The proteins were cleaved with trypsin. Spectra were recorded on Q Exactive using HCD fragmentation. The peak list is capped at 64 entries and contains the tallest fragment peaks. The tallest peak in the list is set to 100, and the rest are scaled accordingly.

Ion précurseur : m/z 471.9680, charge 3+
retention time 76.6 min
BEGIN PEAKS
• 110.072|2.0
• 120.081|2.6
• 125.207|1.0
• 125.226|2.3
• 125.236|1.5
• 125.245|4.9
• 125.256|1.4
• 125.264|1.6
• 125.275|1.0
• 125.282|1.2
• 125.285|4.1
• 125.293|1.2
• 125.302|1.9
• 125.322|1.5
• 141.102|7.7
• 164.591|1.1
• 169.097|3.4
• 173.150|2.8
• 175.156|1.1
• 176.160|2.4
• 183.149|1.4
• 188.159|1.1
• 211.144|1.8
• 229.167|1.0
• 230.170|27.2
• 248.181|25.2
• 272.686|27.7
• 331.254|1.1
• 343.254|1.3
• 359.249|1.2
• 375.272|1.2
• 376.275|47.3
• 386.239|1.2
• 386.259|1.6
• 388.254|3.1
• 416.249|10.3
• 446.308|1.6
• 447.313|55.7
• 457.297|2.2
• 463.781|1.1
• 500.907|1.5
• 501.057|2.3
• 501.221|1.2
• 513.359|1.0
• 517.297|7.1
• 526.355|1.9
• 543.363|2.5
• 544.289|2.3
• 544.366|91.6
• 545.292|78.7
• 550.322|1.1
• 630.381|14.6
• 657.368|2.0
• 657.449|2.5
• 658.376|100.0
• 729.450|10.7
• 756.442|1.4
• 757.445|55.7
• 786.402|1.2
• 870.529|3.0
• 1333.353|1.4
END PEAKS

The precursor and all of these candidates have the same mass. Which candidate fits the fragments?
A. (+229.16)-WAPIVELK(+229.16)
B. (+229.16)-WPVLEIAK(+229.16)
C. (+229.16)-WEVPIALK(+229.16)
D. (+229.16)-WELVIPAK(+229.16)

Final answer: D, (+229.16)-WELVIPAK(+229.16). The b and y ion matches total 2 for A, 3 for B, 3 for C and 10 for D.

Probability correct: 99%
Labelled peaks: {"376.275": "y1+", "447.313": "y2+", "544.366": "y3+", "272.686": "y3++", "657.449": "y4+", "416.249": "b1+", "545.292": "b2+", "658.376": "b3+", "757.445": "b4+", "870.529": "b5+", "359.249": "y1-NH3+", "526.355": "y3-H2O+", "388.254": "a1+", "517.297": "a2+", "630.381": "a3+", "729.450": "a4+", "141.102": "internal-PA-CO", "169.097": "internal-PA", "183.149": "internal-IP-CO", "211.144": "internal-IP", "230.170": "whole tag"}